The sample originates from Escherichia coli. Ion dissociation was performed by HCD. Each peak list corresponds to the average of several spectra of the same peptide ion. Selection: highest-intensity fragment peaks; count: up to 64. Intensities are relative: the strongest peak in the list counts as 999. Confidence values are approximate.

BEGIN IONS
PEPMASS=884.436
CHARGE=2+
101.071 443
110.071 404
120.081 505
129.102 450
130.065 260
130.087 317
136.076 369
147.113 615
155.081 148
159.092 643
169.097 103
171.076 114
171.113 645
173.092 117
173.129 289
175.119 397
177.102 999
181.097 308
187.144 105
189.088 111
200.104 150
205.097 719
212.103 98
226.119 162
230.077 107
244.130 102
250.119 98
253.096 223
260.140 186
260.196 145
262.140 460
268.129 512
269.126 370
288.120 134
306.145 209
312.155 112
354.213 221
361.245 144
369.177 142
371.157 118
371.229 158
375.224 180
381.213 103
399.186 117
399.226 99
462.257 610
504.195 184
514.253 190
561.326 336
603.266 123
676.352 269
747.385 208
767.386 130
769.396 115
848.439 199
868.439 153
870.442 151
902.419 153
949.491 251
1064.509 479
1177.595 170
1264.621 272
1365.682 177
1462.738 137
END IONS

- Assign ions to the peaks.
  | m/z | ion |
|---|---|
| 120.081 | immonium F |
| 129.102 | y1-H2O |
| 130.087 | y1-NH3 |
| 147.113 | y1 |
| 155.081 | internal TA-H2O |
| 171.076 | internal TS-H2O |
| 173.092 | internal TA |
| 177.102 | a2 |
| 189.088 | internal TS |
| 205.097 | b2 |
| 244.130 | y2-H2O |
| 262.140 | y2 |
| 288.120 | internal TAD |
| 306.145 | b3 |
| 375.224 | y3 |
| 399.226 | internal PTSI |
| 462.257 | y4 |
| 514.253 | internal PTSID |
| 561.326 | y5 |
| 676.352 | y6 |
| 747.385 | y7 |
| 848.439 | y8 |
| 902.419 | b9-H2O |
| 949.491 | y9 |
| 1064.509 | y10 |
| 1177.595 | y11 |
| 1264.621 | y12 |
| 1365.682 | y13 |
| 1462.738 | y14 |

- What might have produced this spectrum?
  GFTPTSIDTTADVSLDK, 0.99

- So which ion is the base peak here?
  The signal at m/z 177.102 is annotated a2: the first 2 residues (GF), charge 1+, minus CO.